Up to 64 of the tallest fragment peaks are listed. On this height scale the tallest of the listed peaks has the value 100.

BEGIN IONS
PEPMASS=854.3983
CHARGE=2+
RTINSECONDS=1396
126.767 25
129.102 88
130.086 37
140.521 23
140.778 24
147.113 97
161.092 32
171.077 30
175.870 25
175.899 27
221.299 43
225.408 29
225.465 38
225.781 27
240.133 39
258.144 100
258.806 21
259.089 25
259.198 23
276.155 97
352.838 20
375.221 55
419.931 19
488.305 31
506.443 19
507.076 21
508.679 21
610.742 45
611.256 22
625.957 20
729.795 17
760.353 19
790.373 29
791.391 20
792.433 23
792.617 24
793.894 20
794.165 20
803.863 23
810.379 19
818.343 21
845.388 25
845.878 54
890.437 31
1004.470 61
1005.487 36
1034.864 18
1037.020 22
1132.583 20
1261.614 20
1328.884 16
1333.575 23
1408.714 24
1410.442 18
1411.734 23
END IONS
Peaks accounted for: 129.102 (y(1)-H2O), 130.086 (y(1)-NH3), 147.113 (y(1)), 161.092 (a(2)), 171.077 (b(2)-H2O), 258.144 (y(2)-H2O), 259.089 (int EE), 276.155 (y(2)), 375.221 (y(3)), 488.305 (y(4)), 610.742 (b(11)++), 760.353 (y(13)++), 803.863 (y(14)++), 818.343 (b(7)), 845.388 (precursor-H2O++), 845.878 (precursor-NH3++), 890.437 (y(8)), 1004.470 (y(9)), 1132.583 (y(10)), 1261.614 (y(11)), 1333.575 (b(12))
First choice: TSEEEKNGSEELVEK
Estimated probability: 0.99
Modifications: none | Theoretical neutral mass: 1706.7847 Da | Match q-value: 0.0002 | Protein: Integrin-linked kinase-associated serine/threonine phosphatase 2C (ILKAP, Q9H0C8) | Species: Homo sapiens | Order not shown by the fragments: G8-E11

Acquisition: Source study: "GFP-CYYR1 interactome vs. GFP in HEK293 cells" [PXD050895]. Source organism: Homo sapiens. Recorded for this sample: strain: HEK293; material: cell lysate; extract: GFP-Trap affinity pull-down. Cleaved with trypsin. Acquired on Q Exactive HF-X with HCD.